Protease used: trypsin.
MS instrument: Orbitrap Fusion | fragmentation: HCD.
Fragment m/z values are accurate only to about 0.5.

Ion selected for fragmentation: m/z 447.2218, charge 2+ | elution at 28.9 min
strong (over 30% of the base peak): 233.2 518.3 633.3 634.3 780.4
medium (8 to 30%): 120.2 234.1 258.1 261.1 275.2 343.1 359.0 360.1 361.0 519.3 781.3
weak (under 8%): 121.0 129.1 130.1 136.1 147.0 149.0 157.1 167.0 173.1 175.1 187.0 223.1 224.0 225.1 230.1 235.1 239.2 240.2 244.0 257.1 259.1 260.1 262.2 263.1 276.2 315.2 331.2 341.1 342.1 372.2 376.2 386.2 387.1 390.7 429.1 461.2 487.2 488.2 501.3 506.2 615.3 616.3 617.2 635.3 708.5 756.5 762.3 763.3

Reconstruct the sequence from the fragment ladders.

The neutral mass calculated from the precursor m/z 447.2218 and charge 2+ is 892.429 Da.

We read the y series from the C-terminus, starting from water plus a proton (19.018):
y1 147.0: +128.0 = K/Q
y2 275.2: +128.2 = K/Q
y? 461.2: +186.0 = a gap that fits W, or A + D, or E + G, or S + V (order open)
y? 518.3: +57.1 = G
y? 633.3: +115.0 = D
y? 780.4: +147.1 = F
From the last y ion to the whole peptide (MH+): 113.0 = L/I

Start at 1.007 (a proton) and follow the b series from the N-terminus:
b2 261.1: +260.1 = a gap that fits E + M, or F + L/I, or L/I + M(+15.99), or P + Y (order open)
b3 376.2: +115.1 = D

Combined: LFDG[gap 186.0](K/Q)(K/Q). These steps give only the mass of each gap. L is written for L/I.

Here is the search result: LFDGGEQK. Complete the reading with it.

186.0 = GE (calculated 186.064)
Peptide mass: 892.429 Da (calculated).

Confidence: high
Fragment ions:
m/z 147.0: y1+
m/z 275.2: y2+
m/z 461.2: y4+
m/z 518.3: y5+
m/z 633.3: y6+
m/z 780.4: y7+
m/z 261.1: b2+
m/z 376.2: b3+
m/z 129.1: y1-H2O+
m/z 257.1: y2-H2O+
m/z 258.1: y2-NH3+
m/z 386.2: y3-H2O+
m/z 615.3: y6-H2O+
m/z 616.3: y6-NH3+
m/z 762.3: y7-H2O+
m/z 763.3: y7-NH3+
m/z 233.2: a2+
m/z 120.2: F immonium
m/z 519.3: y5+ 13C
m/z 617.2: y6-NH3+ 13C
m/z 634.3: y6+ 13C
m/z 781.3: y7+ 13C